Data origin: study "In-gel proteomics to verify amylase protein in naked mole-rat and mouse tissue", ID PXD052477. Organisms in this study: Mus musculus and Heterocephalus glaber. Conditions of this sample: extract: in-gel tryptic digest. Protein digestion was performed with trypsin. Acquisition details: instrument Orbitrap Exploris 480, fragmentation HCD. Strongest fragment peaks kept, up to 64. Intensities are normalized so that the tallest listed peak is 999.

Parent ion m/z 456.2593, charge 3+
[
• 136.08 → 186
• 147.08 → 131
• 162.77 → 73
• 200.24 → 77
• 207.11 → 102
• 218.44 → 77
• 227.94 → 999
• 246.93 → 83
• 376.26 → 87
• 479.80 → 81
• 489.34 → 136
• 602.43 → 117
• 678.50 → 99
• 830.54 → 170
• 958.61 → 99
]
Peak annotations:
  136.08 Imm-Y
  147.08 a2
  376.26 y3
  479.80 y8 2+
  489.34 y4
  602.43 y5
  830.54 y7
  958.61 y8
Interpretation: SSAYQDLLLTKK
Probability: 0.90
Formula: C61H103N15O20
Calculated monoisotopic mass: 1365.7504 Da
Cleavages seen: 5 of 11
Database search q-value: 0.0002
Residues the ladder does not order: S1-Y4, D6-L7, T10-K12